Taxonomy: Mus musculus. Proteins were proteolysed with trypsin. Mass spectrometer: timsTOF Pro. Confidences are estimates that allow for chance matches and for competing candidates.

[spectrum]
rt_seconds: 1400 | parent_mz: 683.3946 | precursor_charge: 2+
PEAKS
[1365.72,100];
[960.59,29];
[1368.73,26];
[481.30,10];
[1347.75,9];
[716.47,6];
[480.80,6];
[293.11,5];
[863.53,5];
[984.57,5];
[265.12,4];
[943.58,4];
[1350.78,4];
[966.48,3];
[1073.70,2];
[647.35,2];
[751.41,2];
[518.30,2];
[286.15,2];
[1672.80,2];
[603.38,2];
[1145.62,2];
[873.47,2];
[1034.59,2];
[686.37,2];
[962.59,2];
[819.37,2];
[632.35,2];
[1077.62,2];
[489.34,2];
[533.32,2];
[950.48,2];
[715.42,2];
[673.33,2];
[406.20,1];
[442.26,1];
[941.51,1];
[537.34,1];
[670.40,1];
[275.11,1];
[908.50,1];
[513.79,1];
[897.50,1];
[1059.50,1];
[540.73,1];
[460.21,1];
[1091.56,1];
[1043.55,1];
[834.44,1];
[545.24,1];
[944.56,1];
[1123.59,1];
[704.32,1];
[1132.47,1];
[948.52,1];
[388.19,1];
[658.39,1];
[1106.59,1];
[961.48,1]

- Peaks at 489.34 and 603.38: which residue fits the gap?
  For a gap of 114.04, the match is asparagine (N), with residue mass 114.04.

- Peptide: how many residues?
  Length: 11 residues.

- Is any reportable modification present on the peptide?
  No, none to report.

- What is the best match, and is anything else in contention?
  EYLPFLNTLKK (0.99)

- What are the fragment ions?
  265.12: a2; 275.11: b2-H2O; 293.11: b2; 388.19: b3-H2O; 406.20: b3; 442.26: int(LNTL); 480.80: y8^2; 489.34: y4; 537.34: y9^2; 603.38: y5; 716.47: y6; 863.53: y7; 960.59: y8; 1091.56: b9

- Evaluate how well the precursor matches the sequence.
  Referenced to the computed m/z of 683.3925, the error is +3.1 ppm.

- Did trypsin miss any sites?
  1, C-terminal to K10.

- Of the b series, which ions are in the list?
  b2, b3 and b9.